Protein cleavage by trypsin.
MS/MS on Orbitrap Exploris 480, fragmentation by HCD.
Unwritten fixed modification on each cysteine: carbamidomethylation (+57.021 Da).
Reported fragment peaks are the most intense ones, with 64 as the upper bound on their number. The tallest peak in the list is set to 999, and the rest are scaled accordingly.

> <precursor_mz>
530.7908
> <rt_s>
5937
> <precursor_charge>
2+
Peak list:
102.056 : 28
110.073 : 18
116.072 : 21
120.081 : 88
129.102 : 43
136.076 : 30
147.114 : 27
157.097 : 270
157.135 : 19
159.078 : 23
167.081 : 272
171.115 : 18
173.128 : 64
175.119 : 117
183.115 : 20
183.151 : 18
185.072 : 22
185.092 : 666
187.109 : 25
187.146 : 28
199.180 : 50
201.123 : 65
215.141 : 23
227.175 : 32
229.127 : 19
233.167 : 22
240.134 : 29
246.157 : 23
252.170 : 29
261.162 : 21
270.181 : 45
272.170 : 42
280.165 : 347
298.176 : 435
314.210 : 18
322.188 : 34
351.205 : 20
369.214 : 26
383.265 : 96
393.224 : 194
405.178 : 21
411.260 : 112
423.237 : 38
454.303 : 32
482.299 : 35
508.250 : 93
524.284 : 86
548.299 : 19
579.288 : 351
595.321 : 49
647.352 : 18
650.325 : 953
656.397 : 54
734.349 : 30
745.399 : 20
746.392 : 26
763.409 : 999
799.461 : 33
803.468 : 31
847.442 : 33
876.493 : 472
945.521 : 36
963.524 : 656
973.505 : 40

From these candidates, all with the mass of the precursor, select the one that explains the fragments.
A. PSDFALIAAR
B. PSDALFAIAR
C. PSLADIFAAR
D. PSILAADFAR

D
Matching b and y ions: 5 for A, 5 for B, 8 for C and 13 for D.

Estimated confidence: 99%
What each peak is:
mz,ion
175.119,y_1
246.157,y_2
393.224,y_3
508.250,y_4
579.288,y_5
650.325,y_6
763.409,y_7
876.493,y_8
963.524,y_9
185.092,b_2
298.176,b_3
411.260,b_4
482.299,b_5
229.127,y_2-NH3
745.399,y_7-H2O
945.521,y_9-H2O
167.081,b_2-H2O
280.165,b_3-H2O
157.097,a_2
270.181,a_3
383.265,a_4
454.303,a_5
173.128,SI-CO internal
199.180,IL-CO internal
201.123,SI internal
227.175,IL internal
405.178,AADF internal
120.081,imm(F)